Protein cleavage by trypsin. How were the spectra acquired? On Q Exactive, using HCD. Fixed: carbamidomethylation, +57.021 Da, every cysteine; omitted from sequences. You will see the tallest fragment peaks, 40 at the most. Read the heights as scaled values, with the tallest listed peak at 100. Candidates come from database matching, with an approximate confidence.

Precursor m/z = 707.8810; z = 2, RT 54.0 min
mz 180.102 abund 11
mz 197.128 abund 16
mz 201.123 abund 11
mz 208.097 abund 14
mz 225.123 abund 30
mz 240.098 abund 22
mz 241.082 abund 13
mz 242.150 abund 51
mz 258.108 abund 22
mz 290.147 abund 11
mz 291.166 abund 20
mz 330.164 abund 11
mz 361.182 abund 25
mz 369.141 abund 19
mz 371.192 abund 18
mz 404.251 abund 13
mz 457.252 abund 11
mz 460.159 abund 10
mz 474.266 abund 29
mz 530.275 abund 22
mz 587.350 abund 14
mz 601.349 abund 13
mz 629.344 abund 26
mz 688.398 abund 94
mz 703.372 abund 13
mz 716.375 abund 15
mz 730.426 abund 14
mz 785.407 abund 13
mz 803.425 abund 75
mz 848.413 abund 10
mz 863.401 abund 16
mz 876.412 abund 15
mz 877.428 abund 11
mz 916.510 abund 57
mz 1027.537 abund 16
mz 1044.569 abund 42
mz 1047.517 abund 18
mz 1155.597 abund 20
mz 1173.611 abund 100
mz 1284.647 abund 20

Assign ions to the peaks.
290.15 -> y2; 361.18 -> y3; 474.27 -> y4; 587.35 -> y5; 688.40 -> y6; 803.43 -> y7; 916.51 -> y8; 1044.57 -> y9; 1173.61 -> y10; 242.15 -> b2; 371.19 -> b3; 785.41 -> y7-H2O; 1027.54 -> y9-NH3; 1155.60 -> y10-H2O; 1284.65 -> y11-NH3; 225.12 -> b2-NH3; 240.10 -> int QE-H2O; 258.11 -> int QE; 330.16 -> int LDT

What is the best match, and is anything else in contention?
LQEQLDTLLADR
Match confidence: 0.99

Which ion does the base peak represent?
The peak at m/z 1173.611 is y10: the last 10 residues (EQLDTLLADR), charge 1+.

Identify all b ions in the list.
b2 and b3.

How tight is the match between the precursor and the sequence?
Referenced to the computed m/z of 707.8805, the error is +0.8 ppm.